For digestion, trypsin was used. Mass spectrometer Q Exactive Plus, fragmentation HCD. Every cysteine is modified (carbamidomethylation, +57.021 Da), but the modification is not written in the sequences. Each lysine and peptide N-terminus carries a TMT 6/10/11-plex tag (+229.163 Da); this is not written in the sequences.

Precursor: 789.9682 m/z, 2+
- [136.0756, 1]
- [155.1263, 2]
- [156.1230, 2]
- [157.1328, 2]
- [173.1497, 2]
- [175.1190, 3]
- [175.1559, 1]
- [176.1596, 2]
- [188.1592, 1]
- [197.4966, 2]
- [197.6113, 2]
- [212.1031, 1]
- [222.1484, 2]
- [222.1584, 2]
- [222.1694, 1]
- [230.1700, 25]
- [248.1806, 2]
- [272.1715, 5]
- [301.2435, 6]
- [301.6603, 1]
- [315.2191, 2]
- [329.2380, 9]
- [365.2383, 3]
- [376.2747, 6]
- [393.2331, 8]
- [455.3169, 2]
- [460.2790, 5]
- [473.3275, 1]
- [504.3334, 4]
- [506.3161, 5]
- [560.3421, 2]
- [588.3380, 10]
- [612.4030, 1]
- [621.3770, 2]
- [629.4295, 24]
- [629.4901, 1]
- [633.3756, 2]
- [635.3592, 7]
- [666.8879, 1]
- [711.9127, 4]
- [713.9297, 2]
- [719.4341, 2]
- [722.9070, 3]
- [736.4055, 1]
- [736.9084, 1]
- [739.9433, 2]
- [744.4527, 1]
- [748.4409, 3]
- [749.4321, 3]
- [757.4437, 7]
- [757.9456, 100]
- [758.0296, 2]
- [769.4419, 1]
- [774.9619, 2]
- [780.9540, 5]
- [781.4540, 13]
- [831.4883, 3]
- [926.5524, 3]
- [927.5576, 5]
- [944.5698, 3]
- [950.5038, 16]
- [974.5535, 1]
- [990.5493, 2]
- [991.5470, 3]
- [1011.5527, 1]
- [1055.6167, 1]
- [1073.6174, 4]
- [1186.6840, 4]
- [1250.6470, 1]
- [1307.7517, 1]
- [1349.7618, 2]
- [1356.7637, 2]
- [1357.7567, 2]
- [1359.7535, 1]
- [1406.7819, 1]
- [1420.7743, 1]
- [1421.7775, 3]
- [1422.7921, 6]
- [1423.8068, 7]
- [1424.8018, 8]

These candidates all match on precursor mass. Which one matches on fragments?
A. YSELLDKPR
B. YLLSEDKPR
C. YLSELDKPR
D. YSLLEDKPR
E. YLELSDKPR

E (YLELSDKPR). Matched b and y ions per candidate: 8 for A, 10 for B, 10 for C, 8 for D and 13 for E.

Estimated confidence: 99%
Peak assignments:
* 136.0756 = immonium Y
* 175.1190 = y1
* 230.1700 = tag ion
* 272.1715 = y2
* 365.2383 = a1
* 393.2331 = b1
* 506.3161 = b2
* 612.4030 = y3-NH3
* 629.4295 = y3
* 635.3592 = b3
* 744.4527 = y4
* 748.4409 = b4
* 780.9540 = precursor-H2O(2+)
* 781.4540 = precursor-NH3(2+)
* 831.4883 = y5
* 926.5524 = y6-H2O
* 944.5698 = y6
* 950.5038 = b6
* 1073.6174 = y7
* 1307.7517 = b7